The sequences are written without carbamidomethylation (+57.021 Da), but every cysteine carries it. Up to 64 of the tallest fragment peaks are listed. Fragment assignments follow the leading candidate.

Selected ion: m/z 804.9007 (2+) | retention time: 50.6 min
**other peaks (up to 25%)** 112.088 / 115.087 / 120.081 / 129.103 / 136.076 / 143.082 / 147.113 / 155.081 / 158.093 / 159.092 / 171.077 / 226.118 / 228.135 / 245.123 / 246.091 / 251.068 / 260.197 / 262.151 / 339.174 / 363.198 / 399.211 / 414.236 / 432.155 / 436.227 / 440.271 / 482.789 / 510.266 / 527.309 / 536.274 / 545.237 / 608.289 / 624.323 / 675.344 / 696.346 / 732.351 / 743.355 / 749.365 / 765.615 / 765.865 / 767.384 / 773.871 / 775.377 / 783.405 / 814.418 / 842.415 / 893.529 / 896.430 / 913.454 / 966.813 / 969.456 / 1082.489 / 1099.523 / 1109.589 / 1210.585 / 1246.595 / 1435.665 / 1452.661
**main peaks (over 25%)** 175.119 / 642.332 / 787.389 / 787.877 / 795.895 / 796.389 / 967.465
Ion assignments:
| m/z | ion |
|---|---|
| 175.119 | y1 +R |
| 262.151 | y2 +S |
| 363.198 | y3 +T |
| 510.266 | y4 +F |
| 696.346 | y5 +W |
| 767.384 | y6 +A |
| 896.430 | y7 +E |
| 967.465 | y8 +A |
| 1082.489 | y9 +D |
| 1210.585 | y10 +K |
| 399.211 | b3 +QNR |
| 527.309 | b4 +K |
| 642.332 | b5 +D |
| 842.415 | b7 +AE |
| 913.454 | b8 +A |
| 1099.523 | b9 +W |
| 1246.595 | b10 +F |
| 158.093 | y1-17 |
| 245.123 | y2-17 |
| 749.365 | y6-18 |
| 732.351 | y12-17(2+) |
| 624.323 | b5-18 |
| 814.418 | a7 |
| 795.895 | precursor-18(2+) |
| 796.389 | precursor-17(2+) |
| 112.088 | Imm-R-17 |
| 120.081 | Imm-F |
| 159.092 | Imm-W |
Suggested sequence: QNRKDAEAWFTSR (99%)
Modified residues: none | Explained intensity: 67% | Backbone bonds with an ion: 10 of 12 | Species: Homo sapiens | Precursor neutral mass: 1607.787 Da

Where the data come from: Source species: Homo sapiens. Sample details: material: colon mucosa biopsy; clinical group: rheumatoid arthritis, gastrointestinal healthy; method: label-free LC-MS/MS, Q Exactive Plus, positive DDA. Acquired with HCD fragmentation.